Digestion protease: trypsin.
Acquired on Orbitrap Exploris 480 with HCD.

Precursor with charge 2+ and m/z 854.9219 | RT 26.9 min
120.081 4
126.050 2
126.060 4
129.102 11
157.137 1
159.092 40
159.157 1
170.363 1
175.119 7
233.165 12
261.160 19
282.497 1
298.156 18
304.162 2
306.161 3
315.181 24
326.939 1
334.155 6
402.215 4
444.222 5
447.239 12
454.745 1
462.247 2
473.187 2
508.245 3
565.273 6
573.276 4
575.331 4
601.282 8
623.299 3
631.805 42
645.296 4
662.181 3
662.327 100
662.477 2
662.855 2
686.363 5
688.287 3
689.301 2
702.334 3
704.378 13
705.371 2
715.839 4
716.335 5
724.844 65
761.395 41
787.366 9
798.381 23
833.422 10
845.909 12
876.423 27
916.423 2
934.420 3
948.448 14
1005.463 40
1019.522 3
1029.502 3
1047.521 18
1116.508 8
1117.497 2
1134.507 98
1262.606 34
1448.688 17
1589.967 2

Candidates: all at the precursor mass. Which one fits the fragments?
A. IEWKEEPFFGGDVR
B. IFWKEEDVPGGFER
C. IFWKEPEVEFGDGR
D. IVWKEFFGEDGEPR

B, namely IFWKEEDVPGGFER.

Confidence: almost certain, 99%
Interpreted peaks:
120.081: imm. F
159.092: imm. W
175.119: y1
233.165: a2
261.160: b2
304.162: y2
306.161: FW-CO internal
315.181: WK internal
334.155: FW internal
444.222: WKE internal
447.239: b3
462.247: FWK internal
473.187: EEDV internal
565.273: y5
575.331: b4
631.805: y11++
645.296: y6-NH3
662.327: y6
686.363: b5-H2O
704.378: b5
715.839: y12-H2O++
716.335: y12-NH3++
724.844: y12++
761.395: y7
798.381: y13++
833.422: b6
845.909: precursor-H2O++
876.423: y8
948.448: b7
1005.463: y9
1019.522: a8
1029.502: b8-H2O
1047.521: b8
1134.507: y10
1262.606: y11
1448.688: y12